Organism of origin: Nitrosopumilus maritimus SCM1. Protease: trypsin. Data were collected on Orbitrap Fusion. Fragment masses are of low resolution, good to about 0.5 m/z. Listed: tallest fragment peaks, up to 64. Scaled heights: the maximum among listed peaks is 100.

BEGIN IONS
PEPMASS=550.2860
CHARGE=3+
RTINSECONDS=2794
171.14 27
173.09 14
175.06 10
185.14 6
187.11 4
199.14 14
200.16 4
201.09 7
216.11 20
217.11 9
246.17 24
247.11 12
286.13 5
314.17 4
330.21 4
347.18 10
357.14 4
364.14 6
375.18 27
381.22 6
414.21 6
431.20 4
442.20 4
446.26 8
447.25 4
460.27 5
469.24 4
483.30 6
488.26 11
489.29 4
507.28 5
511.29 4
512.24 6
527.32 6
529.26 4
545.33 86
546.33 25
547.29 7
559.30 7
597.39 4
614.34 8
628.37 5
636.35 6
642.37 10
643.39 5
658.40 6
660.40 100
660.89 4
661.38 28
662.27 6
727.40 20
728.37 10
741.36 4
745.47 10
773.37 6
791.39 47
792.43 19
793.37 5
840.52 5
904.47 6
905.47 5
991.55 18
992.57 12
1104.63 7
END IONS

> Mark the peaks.
175.06 = y1 +R, 246.17 = y2 +A, 375.18 = y3 +E, 488.26 = y4 +L, 660.40 = y6 +DG, 791.39 = y7 +M, 904.47 = y8 +L, 991.55 = y9 +S, 199.14 = b2 +VV, 286.13 = b3 +S, 414.21 = b4 +Q, 658.40 = b6 +ML, 745.47 = b7 +S, 357.14 = y3-18, 642.37 = y6-18, 773.37 = y7-18, 727.40 = b7-18, 840.52 = b8-18, 171.14 = a2, 545.33 = y5 or b5, 489.29 = y4 isotope, 728.37 = b7-18 isotope, 792.43 = y7 isotope, 992.57 = y9 isotope

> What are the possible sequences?
#1 VVSQMLSLMDGLEAR (0.99)

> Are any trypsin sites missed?
Zero.

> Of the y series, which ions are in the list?
y1, y2, y3, y4, y6, y7, y8 and y9.

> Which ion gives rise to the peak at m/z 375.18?
Peak at m/z 375.18, assigned y3: the last 3 residues (EAR), charge 1+.

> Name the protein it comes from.
AAA family ATPase, CDC48 subfamily (Nmar_0101, A9A140), residues 297 to 311.